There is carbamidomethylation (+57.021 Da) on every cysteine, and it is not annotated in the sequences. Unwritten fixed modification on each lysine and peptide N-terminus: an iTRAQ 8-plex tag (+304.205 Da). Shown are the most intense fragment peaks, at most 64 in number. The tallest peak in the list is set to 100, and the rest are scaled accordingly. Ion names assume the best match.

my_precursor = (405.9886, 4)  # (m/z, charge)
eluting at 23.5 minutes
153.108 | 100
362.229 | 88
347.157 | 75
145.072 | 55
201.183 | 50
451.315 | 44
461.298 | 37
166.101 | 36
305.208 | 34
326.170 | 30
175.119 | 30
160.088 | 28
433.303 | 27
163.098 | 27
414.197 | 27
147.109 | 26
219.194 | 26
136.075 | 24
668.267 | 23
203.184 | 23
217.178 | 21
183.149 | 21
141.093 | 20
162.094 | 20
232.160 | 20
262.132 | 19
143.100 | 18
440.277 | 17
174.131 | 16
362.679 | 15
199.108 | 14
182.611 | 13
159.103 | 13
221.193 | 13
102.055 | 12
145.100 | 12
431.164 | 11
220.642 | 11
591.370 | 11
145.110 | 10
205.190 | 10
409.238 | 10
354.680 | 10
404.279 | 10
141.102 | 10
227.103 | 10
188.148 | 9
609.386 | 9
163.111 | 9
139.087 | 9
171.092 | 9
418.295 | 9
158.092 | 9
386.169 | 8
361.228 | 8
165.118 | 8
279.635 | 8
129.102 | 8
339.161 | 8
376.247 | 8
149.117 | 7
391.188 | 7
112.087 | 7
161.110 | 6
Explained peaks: 362.229 = b1, 451.315 = y1, 461.298 = b2, 433.303 = a2, 102.055 = imm E, 591.370 = y3-H2O, 409.238 = y5-H2O(2+), 609.386 = y3
Peptide call: GVPLDPEGTK
Confidence: very likely, 90%
Mods: only the fixed ones; Chemical formula: C58[13C]14H121N17[15N]2O22; Monoisotopic mass: 1619.9344 Da; Backbone bonds with an ion: 4 of 9; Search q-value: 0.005; Protein match: Transcriptional regulator (MAE_13690, B0JU03); Position in protein: 60-69; Taxon: Microcystis aeruginosa

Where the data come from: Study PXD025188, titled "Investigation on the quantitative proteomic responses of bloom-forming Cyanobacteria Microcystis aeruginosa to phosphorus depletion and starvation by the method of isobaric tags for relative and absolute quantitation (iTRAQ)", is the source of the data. Taxon: Microcystis aeruginosa. Sample conditions: strain: FACHB-905; material: cells; medium: BG-11 with varied phosphorus; time: 7 days; mixed conditions: phosphorus 5.4 mg/L (2 replicates), 0.054 mg/L (3 replicates), 0 mg/L (3 replicates); fraction: SCX fraction 10. The enzyme used for digestion was trypsin. Instrument: Q Exactive HF; fragmentation: HCD.